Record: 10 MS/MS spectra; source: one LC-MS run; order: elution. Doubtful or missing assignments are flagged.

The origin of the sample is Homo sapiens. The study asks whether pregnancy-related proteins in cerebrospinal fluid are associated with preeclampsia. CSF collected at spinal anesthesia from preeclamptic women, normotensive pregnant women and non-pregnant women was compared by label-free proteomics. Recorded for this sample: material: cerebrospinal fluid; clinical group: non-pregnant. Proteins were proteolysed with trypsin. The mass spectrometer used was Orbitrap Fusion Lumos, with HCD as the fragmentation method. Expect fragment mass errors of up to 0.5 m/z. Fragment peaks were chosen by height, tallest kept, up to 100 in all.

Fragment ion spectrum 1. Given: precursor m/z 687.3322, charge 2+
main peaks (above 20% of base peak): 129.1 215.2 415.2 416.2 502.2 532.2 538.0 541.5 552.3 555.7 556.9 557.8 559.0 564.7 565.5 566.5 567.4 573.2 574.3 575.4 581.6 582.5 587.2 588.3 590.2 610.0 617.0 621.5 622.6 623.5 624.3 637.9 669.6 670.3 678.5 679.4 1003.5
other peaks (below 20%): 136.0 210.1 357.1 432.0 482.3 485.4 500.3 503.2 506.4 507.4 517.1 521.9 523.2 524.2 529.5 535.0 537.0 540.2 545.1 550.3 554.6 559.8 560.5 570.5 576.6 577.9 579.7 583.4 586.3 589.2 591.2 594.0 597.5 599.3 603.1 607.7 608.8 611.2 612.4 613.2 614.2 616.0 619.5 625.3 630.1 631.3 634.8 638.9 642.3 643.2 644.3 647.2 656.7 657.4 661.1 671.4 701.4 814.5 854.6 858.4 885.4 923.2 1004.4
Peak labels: y4 at 416.2, y9 at 1003.5, y10^2 +K at 566.5, b4 at 500.3, y1-18 at 129.1, b4-18 at 482.3, a2 at 215.2, prec-18^2 at 678.5, y9+i at 1004.4
Possible identities: {"ELKEQQDSPGN[+0.9840]K": "40%", "ELKEQ[+0.9840]QDSPGNK": "30%", "ELKEQQ[+0.9840]DSPGNK": "25%"}
These differ only in where the modification sits.
Taxon: Homo sapiens

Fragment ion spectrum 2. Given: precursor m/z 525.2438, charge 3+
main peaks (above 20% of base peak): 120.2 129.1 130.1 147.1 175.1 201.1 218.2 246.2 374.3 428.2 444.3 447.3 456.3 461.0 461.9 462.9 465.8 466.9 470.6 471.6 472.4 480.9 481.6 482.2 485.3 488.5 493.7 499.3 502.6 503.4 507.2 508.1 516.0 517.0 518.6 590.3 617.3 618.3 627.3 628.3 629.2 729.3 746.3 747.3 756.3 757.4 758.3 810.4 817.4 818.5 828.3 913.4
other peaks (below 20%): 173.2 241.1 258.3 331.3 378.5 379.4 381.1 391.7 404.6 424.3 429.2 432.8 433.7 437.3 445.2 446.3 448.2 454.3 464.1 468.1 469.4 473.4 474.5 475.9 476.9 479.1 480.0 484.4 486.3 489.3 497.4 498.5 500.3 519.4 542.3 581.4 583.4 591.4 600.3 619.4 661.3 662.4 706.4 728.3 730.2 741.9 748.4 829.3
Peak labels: y1 +R at 175.1, y2 +A at 246.2, y3 +Q at 374.3, y5 +DQ at 617.3, y6 +E at 746.3, y7 +A at 817.4, b4 at 428.2, b5 +A at 499.3, b6 +Q[+0.9840] at 628.3, b7 +E at 757.4, b7^2 at 379.4, b8 +A at 828.3, b9^2 +E at 479.1, y4-17 at 485.3, y6-18 at 728.3, b5-17 at 482.2, y5-17 or a6 at 600.3, b5+i at 500.3, b6+i at 629.2, b7+i at 758.3, b8+i at 829.3
Possible identities: {"ARAEAQ[+0.9840]EAEDQQAR": "80%"}

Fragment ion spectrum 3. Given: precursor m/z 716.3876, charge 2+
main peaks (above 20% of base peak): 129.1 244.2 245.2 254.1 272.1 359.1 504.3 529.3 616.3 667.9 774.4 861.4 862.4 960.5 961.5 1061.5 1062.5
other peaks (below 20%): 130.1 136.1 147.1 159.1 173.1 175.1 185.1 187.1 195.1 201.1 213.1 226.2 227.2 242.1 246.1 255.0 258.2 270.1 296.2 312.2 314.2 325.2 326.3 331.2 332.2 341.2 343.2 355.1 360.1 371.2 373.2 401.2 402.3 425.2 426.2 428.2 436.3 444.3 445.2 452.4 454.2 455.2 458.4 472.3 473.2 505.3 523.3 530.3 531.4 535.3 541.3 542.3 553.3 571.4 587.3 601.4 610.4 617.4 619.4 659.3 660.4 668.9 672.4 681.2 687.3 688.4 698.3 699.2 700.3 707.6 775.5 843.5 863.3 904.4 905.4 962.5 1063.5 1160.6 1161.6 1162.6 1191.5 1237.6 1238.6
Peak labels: y1 +R at 175.1, y2 +P at 272.1, y3 +S at 359.1, y7 at 862.4, y9 +KA at 1061.5, b2 +QE at 258.2, b3 +L at 371.2, b6 +KAK at 698.3, b7 +Y at 861.4, b10 +PN[+0.9840]S at 1160.6, y2-18 at 254.1, b7-18 at 843.5, a3 at 343.2, b5-17 or y5-18 at 553.3, imm. Y at 136.1, y7+i at 863.3, y9+i at 1062.5, b10+i at 1161.6
Possible identities: {"QELKAKYPN[+0.9840]SPR": "20%", "Q[+0.9840]ELKAKYPNSPR": "15%", "LQM[+15.9949]RISAASSVPR": "5%"}

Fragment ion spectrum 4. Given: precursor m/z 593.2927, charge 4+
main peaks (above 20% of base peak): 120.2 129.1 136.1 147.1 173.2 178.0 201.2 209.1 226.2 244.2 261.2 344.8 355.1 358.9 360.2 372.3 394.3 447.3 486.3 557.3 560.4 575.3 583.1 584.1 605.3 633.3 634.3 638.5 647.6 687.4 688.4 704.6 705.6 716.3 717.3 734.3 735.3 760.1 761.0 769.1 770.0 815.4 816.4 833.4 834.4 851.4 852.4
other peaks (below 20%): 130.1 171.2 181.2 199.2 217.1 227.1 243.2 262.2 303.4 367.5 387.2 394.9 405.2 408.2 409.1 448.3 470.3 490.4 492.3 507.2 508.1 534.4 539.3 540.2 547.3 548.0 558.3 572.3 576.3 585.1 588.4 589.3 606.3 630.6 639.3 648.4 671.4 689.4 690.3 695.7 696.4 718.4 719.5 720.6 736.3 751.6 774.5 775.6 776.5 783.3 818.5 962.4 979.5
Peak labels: y1 +K at 147.1, y2 +N at 261.2, y4 +SV at 447.3, y5 +I at 560.4, y6 +Q at 688.4, y6^2 at 344.8, y7 +Y at 851.4, y8 +K at 979.5, y13^2 at 769.1, y14^2 +V at 818.5, b2 +AH at 209.1, b3 +Y at 372.3, b5 +GG at 486.3, b6 +F at 633.3, b7 +T at 734.3, b8 +V at 833.4, b12^2 at 638.5, b14^2 +N[+0.9840]K at 760.1, y1-18 at 129.1, y2-18 at 243.2, b7-18 at 716.3, b8-18 at 815.4, a6 at 605.3, imm. F at 120.2, imm. Y at 136.1, y4+i at 448.3, b6+i at 634.3, y6+i at 689.4, b7-18+i at 717.3, b7+i at 735.3, y7+i at 852.4
Possible identities: {"AHYGGFTVQNEAN[+0.9840]KYQISVNK picked at isotope +1": "45%", "AHYGGFTVQ[+0.9840]NEANKYQISVNK picked at isotope +1": "40%"}
Taxon: Homo sapiens

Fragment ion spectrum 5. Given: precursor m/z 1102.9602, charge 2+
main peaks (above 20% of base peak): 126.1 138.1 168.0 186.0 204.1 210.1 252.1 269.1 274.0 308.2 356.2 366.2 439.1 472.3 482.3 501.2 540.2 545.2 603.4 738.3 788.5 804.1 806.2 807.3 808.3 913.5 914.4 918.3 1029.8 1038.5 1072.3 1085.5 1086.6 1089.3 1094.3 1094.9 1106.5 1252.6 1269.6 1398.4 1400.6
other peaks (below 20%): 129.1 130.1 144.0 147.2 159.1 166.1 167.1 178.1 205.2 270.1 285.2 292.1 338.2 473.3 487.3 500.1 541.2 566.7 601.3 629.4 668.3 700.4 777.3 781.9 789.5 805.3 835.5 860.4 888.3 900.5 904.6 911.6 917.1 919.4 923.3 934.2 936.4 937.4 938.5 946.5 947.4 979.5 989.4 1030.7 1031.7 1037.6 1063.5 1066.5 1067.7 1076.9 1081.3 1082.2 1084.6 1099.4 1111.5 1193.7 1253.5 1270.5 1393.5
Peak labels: no assignments
Possible identities: unassigned

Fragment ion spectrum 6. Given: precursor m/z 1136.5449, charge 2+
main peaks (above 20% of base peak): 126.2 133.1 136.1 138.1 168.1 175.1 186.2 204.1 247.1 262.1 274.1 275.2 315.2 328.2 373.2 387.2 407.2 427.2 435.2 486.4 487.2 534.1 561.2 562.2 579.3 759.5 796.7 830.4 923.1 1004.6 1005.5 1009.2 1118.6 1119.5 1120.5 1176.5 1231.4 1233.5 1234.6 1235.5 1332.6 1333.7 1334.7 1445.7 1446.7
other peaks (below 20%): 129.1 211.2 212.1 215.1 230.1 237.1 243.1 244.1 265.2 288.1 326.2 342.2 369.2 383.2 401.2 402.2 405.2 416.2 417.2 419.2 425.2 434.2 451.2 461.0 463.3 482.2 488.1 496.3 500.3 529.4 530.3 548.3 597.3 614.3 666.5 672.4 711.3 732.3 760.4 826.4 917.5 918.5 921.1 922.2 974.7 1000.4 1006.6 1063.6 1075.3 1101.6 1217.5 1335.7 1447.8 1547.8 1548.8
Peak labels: y1 +R at 175.1, y2 +V at 274.1, y3 +V at 373.2, y4 +L at 486.4, y6 +AD at 672.4, y7 +S at 759.5, y8 +A at 830.4, y9 +S at 917.5, y10 +S at 1004.6, y11 +N[+0.9840] at 1119.5, y12 +D at 1234.6, y13 +V at 1333.7, y14 +I at 1446.7, y15 +T at 1547.8, b2 +YT at 265.2, b3 +C[+57.0215] at 425.2, b5 +TA at 597.3, b7 +QT at 826.4, y11-18 at 1101.6, b2-18 at 247.1, b3-18 at 407.2, a2 at 237.1, y7+i at 760.4, y11+i at 1120.5, y12+i at 1235.5, y13+i at 1334.7, y14+i at 1447.8, y15+i at 1548.8
Possible identities: {"YTC[+57.0215]TAQTIVDN[+0.9840]SSASADLVVR": "85%"}
Calculated monoisotopic mass: 2271.0689 Da; Share of listed intensity explained: 36%; Backbone bonds with an ion: 17 of 20; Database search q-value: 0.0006; Taxon: Homo sapiens

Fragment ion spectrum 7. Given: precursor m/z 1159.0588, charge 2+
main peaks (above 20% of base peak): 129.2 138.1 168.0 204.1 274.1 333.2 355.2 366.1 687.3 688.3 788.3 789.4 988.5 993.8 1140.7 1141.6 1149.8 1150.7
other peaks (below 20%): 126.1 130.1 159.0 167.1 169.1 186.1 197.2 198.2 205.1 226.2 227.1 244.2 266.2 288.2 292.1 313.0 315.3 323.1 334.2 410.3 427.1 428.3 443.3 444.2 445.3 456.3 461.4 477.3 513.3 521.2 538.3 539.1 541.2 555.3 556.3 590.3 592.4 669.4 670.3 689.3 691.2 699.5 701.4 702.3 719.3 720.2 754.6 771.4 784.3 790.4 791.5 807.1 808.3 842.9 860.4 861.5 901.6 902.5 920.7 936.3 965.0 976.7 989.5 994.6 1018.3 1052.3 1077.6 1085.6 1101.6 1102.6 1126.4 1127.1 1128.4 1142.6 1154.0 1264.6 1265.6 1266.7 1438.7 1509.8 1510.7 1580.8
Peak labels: y2 +WK at 333.2, y3 +Q at 461.4, y4 +E at 590.3, y5 +P at 687.3, y6 +T at 788.3, y7 +L at 901.6, y8 +S at 988.5, y9 +L at 1101.6, y10 +Y at 1264.6, y12 +SS at 1438.7, y13 +A at 1509.8, y14 +A at 1580.8, y17^2 +NKY at 993.8, b10 at 1052.3, y1-18 at 129.2, y2-18 at 315.3, y3-18 at 443.3, y3-17 at 444.2, y5-18 at 669.4, y5-17 at 670.3, y6-17 at 771.4, b2-18 at 198.2, b3-18 at 313.0, b4-18 at 427.1, b4-17 at 428.3, b5-18 at 555.3, b6-17 at 719.3, b8-18 at 860.4, b8-17 at 861.5, prec-18^2 at 1149.8, imm. W at 159.0, y5+i at 688.3, b6-17+i at 720.2, y7+i at 902.5, y8+i at 989.5, y9+i at 1102.6, y10+i at 1265.6
Possible identities: {"QSN[+0.9840]NKYAASSYLSLTPEQWK picked at isotope +1": "90%"}
Calculated monoisotopic mass: 2315.1070 Da; Share of listed intensity explained: 42%; Backbone bonds with an ion: 13 of 19

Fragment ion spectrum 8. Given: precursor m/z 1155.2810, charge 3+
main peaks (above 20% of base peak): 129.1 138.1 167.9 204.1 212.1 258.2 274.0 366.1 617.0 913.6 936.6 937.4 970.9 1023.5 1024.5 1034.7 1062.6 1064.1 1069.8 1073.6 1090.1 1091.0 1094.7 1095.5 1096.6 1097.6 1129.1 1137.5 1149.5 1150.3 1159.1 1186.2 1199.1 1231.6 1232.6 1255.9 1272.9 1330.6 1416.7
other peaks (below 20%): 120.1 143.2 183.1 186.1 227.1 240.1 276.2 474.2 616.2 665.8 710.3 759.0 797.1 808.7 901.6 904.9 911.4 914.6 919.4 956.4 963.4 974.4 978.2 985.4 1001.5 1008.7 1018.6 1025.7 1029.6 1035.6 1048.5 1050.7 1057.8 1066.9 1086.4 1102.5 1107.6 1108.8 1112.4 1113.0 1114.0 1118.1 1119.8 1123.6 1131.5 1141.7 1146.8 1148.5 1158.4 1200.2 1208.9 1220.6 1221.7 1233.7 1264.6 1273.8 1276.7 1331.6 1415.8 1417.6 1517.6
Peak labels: y2 +TR at 276.2, y4 +VV at 474.2, y8 at 936.6, y9 +S at 1023.5, y10 +A at 1094.7, y11 +H at 1231.6, y12 +V at 1330.6, y13^2 +W at 759.0, y16^2 +PLV at 913.6, y20^2 at 1159.1, y21^2 +V at 1208.9, b2 +EK at 258.2, b9 at 1048.5, b2-18 at 240.1, a11 at 1220.6, prec-18^3 at 1149.5, imm. F at 120.1, y8+i at 937.4, y10+i at 1095.5, y12+i at 1331.6
Possible identities: {"EKAGFSWIEVTFKN[+0.9840]PLVWVHASPEHVVVTR": "60%", "EKAGFSWIEVTFKNPLVWVHASPEHVVVTR picked at isotope +1": "30%"}
The extra dalton could be deamidation or an isotope peak.
Taxon: Homo sapiens

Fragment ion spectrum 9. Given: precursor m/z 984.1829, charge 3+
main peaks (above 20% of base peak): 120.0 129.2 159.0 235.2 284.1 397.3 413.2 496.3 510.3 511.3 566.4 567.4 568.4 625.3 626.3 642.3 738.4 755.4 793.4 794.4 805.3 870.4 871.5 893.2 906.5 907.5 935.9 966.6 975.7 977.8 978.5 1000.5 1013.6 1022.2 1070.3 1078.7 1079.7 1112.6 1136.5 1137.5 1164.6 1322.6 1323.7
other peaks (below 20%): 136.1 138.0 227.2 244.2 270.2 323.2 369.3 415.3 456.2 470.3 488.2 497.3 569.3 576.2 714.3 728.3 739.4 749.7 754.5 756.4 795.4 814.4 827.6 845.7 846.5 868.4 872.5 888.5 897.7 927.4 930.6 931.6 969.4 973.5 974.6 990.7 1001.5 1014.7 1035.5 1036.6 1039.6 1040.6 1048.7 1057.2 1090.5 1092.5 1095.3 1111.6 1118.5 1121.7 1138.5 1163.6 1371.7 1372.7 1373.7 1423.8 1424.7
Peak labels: y3 +HEK at 413.2, y4 +P at 510.3, y6 +PW at 793.4, y6^2 at 397.3, y7 +L at 906.5, y8 +E at 1035.5, y9 +T at 1136.5, y10 +W at 1322.6, y11 +T at 1423.8, b2 +RL at 270.2, b3 +W at 456.2, b4 +W at 642.3, b5 +L at 755.4, b6 +D at 870.4, b8 +LK at 1111.6, b12^2 at 728.3, b17^2 at 1022.2, b18^2 +L at 1078.7, b4-17 at 625.3, b5-17 at 738.4, b13-18^2 at 754.5, a1 or y1-18 at 129.2, prec-18^3 at 977.8, imm. W at 159.0, y4+i at 511.3, b4-17+i at 626.3, b5+i at 756.4, y6+i at 794.4, y9+i at 1137.5, y11+i at 1424.7
Possible identities: {"RLWWLDLKSGAQATWTELPWPHEK picked at isotope +2": "95%", "RLWWLDLKSGAQ[+0.9840]ATWTELPWPHEK picked at isotope +1": "5%"}
The extra dalton could be deamidation or an isotope peak.
Calculated monoisotopic mass: 2947.5133 Da; Share of listed intensity explained: 41%; Backbone bonds with an ion: 15 of 23; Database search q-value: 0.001; Taxon: Homo sapiens

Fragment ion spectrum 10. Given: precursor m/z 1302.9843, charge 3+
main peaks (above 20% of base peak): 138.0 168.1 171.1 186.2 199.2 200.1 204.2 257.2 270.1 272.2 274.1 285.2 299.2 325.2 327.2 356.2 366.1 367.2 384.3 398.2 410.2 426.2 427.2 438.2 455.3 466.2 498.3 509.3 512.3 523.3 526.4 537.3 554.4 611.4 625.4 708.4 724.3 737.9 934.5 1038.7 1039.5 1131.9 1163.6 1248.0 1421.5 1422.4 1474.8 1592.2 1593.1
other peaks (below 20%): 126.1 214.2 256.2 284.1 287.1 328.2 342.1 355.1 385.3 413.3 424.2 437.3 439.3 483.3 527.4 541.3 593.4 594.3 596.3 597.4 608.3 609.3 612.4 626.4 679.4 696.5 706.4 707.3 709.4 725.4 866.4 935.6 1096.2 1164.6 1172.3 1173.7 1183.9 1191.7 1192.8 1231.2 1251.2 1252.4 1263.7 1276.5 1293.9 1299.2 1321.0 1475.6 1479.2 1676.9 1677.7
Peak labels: y2 +PR at 272.2, y4 +LI at 498.3, y6 +PI at 708.4, y8 +PE at 934.5, y10 +QE at 1191.7, y10^2 at 596.3, y13 +PGE at 1474.8, y13^2 at 737.9, y18^2 at 1038.7, y19^2 +D at 1096.2, y20^2 +A at 1131.9, y22^2 +TM at 1248.0, y25^2 +SIF at 1421.5, y26^2 +D at 1479.2, y28^2 +PE at 1592.2, y30^2 +GI at 1676.9, b2 +VV at 199.2, b3 +A at 270.1, b4 +Q at 398.2, b5 +G at 455.3, b6 +V at 554.4, b8 +GI at 724.3, b25^2 at 1293.9, y10-18 at 1173.7, b5-18 at 437.3, b5-17 at 438.2, b6-17 at 537.3, b8-18 at 706.4, a2 at 171.1, y5-18 or b7-18 at 593.4, y5 or b7 at 611.4, y23^2 or y11 at 1321.0, b5-17+i at 439.3, y6+i at 709.4, b8+i at 725.4, y8+i at 935.6, y10+i at 1192.8
Possible identities: {"VVAQGVGIPEDSIFTMADRGEC[+57.0215]VPGEQEPEPILIPR picked at isotope +1": "75%"}